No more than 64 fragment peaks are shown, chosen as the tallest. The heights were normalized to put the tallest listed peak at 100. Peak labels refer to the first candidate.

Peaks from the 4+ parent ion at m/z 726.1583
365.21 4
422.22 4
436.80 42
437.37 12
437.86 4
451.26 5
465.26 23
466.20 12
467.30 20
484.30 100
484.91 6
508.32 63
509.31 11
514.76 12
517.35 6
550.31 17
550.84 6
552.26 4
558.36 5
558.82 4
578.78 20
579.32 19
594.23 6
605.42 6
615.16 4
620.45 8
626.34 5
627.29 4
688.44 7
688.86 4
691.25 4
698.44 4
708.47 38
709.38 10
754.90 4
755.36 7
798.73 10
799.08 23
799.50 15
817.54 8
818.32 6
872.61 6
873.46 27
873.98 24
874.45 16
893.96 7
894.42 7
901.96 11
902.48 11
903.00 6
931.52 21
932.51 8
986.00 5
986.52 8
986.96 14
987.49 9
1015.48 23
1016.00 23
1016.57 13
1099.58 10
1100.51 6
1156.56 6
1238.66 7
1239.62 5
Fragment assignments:
ion	m/z
y1	451.26
y2	508.32
y6	872.61
y6(2+)	436.80
y7(2+)	465.26
y8(2+)	558.36
y10(2+)	688.44
y14(2+)	873.46
y15(2+)	901.96
y17(2+)	986.00
b2	517.35
b6	817.54
b8	931.52
b10	1099.58
b11	1156.56
b18(2+)	986.96
b19(2+)	1015.48
b6-H2O	799.50
b15-H2O(2+)	754.90
y2 isotope	509.31
b8 isotope	932.51
b10 isotope	1100.51
Top candidate: (+304.21)-LVGEGGGGPAGPSSVFLWGPPGIGK(+304.21) - 0.99
PTMs: a TMTpro tag on the N-terminus and a TMTpro tag on K25
Chemical formula: C122[13C]14H211N29[15N]4O36
Mass error: -0.2 ppm
Cleavages seen: 11 of 24
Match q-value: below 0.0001
Taxon: Streptomyces formicae

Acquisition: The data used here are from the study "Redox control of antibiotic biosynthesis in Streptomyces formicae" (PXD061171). In terms of species, the sample is from Streptomyces formicae. Conditions of this sample: material: whole-cell biomass; medium: SFM agar; time: 5 days growth. Protease: trypsin. Instrument: Orbitrap Eclipse; fragmentation: CID. Fragment tolerance: 0.5 m/z.